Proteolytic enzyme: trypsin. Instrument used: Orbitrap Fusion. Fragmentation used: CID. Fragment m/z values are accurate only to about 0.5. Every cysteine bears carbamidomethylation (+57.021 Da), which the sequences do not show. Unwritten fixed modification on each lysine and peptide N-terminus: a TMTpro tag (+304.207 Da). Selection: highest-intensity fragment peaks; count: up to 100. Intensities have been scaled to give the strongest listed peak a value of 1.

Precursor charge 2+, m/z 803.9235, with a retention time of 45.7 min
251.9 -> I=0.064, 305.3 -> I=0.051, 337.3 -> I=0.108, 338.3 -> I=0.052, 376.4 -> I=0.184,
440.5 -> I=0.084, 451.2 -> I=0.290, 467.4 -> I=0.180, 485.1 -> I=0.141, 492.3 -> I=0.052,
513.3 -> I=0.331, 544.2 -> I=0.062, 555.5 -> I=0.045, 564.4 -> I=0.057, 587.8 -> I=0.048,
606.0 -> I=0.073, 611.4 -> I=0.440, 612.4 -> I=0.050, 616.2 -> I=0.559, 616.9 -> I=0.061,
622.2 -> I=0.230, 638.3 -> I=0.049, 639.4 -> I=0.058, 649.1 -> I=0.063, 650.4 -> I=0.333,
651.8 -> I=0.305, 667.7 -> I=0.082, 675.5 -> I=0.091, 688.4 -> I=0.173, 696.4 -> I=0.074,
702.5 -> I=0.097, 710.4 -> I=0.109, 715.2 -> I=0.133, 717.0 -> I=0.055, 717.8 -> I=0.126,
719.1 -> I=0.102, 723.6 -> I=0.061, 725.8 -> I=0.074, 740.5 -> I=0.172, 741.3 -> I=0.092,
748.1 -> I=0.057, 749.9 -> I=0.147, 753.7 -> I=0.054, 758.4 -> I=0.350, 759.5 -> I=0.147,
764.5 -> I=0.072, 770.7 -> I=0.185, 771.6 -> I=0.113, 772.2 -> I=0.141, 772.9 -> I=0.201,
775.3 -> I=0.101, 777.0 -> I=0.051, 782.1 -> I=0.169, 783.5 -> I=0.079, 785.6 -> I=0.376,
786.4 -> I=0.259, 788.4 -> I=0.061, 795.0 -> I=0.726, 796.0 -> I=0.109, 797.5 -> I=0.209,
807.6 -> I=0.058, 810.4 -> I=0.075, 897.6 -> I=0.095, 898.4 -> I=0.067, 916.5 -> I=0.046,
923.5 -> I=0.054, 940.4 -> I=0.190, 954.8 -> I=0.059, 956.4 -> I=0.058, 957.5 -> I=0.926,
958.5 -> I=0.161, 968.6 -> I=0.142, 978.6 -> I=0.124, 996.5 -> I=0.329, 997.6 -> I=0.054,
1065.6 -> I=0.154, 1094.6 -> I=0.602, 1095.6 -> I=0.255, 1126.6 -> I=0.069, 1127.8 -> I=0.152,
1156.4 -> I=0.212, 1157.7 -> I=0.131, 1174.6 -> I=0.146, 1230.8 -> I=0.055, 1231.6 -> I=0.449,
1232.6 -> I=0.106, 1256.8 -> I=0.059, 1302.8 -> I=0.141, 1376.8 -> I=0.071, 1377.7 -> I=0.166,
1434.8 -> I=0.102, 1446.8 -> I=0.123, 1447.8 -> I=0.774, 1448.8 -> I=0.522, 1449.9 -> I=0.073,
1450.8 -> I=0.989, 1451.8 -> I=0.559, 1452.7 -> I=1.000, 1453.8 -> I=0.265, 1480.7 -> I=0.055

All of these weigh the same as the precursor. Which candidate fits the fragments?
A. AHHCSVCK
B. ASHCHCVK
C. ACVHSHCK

It's A: AHHCSVCK.

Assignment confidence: 99%
Ions assigned: 957.5 [y5]; 795.0 [precursor-H2O(2+)]; 1094.6 [y6]; 616.2 [y7(2+)]; 1231.6 [y7]; 611.4 [y2]; 650.4 [b3]; 513.3 [b2]; 996.5 [b6]; 451.2 [y1]; 1095.6 [y6+i]; 1156.4 [b7]; 797.5 [y4]; 940.4 [y5-NH3]; 376.4 [b1]; 958.5 [y5+i]; 978.6 [b6-H2O]; 710.4 [y3]; 1232.6 [y7+i]; 897.6 [b5]; 810.4 [b4]; 898.4 [b5+i]; 997.6 [b6+i]; 612.4 [y2+i]